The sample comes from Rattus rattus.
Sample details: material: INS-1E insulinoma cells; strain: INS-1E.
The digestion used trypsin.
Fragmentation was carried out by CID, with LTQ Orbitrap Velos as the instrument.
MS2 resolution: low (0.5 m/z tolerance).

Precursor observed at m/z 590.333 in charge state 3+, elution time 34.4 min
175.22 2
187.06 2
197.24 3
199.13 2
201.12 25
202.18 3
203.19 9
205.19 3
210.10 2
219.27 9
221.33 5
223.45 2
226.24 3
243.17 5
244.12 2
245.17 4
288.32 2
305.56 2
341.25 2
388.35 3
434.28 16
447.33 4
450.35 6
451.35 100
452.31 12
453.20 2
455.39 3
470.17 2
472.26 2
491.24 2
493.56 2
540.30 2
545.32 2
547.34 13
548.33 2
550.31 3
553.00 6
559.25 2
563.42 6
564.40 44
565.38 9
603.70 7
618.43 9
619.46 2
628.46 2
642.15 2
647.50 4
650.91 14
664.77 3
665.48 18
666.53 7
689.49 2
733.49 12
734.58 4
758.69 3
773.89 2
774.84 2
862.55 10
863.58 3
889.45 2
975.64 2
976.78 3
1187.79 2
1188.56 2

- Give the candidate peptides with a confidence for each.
  [iTRAQ8plex]-ELADENQTLK[iTRAQ8plex], probability 99%

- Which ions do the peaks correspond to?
  451.35 → y1 +K[iTRAQ8plex]
226.24 → y1++
564.40 → y2 +L
665.48 → y3 +T
434.28 → b1 +[iTRAQ8plex]-E
547.34 → b2 +L
618.43 → b3 +A
733.49 → b4 +D
862.55 → b5 +E
553.00 → b7++ +NQ
647.50 → y3-H2O
1188.56 → b8-NH3
650.91 → b9-H2O++
452.31 → y1 13C
548.33 → b2 13C
565.38 → y2 13C
619.46 → b3 13C
666.53 → y3 13C
734.58 → b4 13C
863.58 → b5 13C